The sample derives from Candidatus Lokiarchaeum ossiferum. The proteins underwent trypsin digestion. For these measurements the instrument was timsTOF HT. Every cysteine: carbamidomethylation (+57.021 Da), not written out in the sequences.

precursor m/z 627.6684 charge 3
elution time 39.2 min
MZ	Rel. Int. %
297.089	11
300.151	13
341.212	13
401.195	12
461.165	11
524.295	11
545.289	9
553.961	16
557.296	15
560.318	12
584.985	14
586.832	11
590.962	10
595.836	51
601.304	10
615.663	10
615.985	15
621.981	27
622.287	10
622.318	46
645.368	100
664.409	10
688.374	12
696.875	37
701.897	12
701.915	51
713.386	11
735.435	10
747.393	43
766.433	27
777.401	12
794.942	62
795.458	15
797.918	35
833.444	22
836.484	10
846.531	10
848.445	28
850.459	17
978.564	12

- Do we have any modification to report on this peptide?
  None.

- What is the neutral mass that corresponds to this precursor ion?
  1879.983 Da, from (m/z − 1.00728) × 3.

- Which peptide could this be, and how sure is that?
  EYGELVAAVVHRPPESK - 99%

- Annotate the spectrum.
  461.17: b4-18, 557.30: y5, 560.32: y10^2, 586.83: y11-18^2, 595.84: y11^2, 621.98: prec-17^3, 622.32: prec-17^3 isotope, 645.37: y12^2, 701.92: y13^2, 713.39: y6, 766.43: y14^2, 794.94: y15^2, 850.46: y7